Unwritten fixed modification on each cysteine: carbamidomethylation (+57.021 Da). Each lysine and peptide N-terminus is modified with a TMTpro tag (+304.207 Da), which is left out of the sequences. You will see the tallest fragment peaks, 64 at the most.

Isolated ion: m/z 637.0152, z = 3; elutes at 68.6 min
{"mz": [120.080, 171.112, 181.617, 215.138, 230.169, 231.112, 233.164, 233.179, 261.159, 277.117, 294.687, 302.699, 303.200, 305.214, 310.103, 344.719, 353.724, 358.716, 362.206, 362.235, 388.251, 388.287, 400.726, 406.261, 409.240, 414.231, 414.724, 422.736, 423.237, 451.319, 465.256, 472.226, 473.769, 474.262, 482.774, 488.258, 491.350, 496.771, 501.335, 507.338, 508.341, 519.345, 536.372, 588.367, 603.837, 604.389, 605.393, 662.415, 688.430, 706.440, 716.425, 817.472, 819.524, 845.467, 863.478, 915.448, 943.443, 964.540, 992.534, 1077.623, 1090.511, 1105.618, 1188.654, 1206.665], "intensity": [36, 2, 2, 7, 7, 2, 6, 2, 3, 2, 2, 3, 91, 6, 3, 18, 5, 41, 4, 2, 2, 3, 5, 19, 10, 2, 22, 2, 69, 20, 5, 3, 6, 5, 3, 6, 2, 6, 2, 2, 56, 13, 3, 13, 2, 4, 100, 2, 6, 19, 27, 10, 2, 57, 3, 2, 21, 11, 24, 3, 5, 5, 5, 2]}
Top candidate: TIS[+79.9663]QEFLTPGK
Confidence in the match: 0.99
Could also be: none in contention
Modifications: phosphorylation on S3
Monoisotopic mass: 1908.0255 Da
Precursor mass error: -0.9 ppm
Backbone bonds with an ion: 8 of 10
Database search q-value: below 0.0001
Protein: Nexilin (NEXN, Q0ZGT2)
Location: 363-373
Observed mass: 1908.024 Da
Stretches of unproven order: S3-E5
Fragment ions:
120.080 immonium F
215.138 internal LT
233.164 internal FL-CO
261.159 internal FL
277.117 internal EF
294.687 y3-NH3(2+)
303.200 y3(2+)
305.214 tag ion
344.719 y4-H2O(2+)
353.724 y4(2+)
362.206 internal FLT
406.261 b1
451.319 y1
491.350 a2
501.335 b2-H2O
508.341 y2
519.345 b2
588.367 b3-H3PO4
603.837 y8-NH3(2+)
605.393 y3
688.430 y4-H2O
706.440 y4
716.425 b4-H3PO4
819.524 y5
845.467 b5-H3PO4
915.448 a5
943.443 b5
992.534 b6-H3PO4
1077.623 y7-H2O
1090.511 b6
1105.618 b7-H3PO4
1206.665 b8-H3PO4

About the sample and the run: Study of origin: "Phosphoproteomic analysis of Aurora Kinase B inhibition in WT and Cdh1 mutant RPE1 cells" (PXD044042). Sample organism: Homo sapiens. Digestion enzyme: trypsin. Measured on Orbitrap Eclipse (HCD).